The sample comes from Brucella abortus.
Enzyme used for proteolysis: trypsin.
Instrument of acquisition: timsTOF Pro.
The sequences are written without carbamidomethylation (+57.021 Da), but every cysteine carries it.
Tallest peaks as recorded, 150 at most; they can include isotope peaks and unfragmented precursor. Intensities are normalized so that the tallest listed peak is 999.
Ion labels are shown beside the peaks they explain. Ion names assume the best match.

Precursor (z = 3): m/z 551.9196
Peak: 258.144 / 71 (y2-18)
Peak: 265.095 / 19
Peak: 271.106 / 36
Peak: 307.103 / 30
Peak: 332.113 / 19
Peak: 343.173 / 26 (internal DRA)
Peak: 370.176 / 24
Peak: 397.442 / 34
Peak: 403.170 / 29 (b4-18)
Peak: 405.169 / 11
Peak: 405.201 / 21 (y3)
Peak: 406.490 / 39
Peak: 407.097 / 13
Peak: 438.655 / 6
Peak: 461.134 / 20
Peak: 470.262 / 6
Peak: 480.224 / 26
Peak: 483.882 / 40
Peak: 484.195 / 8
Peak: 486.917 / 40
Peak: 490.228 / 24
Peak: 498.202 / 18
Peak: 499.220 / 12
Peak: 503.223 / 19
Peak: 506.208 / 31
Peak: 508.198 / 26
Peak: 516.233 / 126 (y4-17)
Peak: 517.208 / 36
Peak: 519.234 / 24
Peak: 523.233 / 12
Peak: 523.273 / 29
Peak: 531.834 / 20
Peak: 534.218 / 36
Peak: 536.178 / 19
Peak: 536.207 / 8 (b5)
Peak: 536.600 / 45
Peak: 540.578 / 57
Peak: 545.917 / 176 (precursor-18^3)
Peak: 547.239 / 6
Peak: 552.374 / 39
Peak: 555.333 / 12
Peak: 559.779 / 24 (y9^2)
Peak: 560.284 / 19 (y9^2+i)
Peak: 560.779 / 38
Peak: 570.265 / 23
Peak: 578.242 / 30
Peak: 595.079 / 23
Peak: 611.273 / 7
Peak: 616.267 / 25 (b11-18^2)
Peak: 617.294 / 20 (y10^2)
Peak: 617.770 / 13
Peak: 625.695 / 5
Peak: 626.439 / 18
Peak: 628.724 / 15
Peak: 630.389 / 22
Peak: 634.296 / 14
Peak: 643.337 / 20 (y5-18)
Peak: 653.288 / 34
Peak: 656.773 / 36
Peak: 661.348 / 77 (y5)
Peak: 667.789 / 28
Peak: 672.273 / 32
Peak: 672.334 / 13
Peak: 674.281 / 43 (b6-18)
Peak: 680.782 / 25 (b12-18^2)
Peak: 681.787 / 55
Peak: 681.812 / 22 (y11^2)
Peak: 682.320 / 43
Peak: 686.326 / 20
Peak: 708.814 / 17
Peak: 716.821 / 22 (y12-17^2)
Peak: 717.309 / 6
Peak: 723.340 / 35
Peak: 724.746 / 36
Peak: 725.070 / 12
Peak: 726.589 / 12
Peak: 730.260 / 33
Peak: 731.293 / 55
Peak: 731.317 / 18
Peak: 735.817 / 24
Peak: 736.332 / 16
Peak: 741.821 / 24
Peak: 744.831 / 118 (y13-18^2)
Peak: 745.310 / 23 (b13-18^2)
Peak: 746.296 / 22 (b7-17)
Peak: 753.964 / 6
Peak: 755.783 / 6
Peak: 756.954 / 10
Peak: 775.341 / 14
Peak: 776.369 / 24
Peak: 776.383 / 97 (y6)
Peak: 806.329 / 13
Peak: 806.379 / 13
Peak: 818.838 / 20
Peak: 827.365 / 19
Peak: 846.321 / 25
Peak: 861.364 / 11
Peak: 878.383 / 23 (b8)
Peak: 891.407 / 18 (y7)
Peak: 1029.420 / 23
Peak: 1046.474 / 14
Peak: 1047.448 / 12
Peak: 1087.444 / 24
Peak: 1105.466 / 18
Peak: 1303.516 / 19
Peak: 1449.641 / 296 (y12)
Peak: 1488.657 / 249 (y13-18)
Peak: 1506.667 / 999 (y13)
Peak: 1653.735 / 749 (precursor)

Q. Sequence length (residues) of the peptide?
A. The peptide is 14 residues long.

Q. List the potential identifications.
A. FGSEDRADDKQEEK (99%)

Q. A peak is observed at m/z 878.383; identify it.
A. The identity of the m/z 878.383 peak is b8: the first 8 residues (FGSEDRAD), charge 1+.

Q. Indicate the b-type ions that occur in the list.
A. b5 and b8.

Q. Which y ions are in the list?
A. y3, y5, y6, y7, y9, y10, y11, y12 and y13.

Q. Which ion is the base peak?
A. The peak at m/z 1506.667 comes from y13, that is, the last 13 residues (GSEDRADDKQEEK), charge 1+.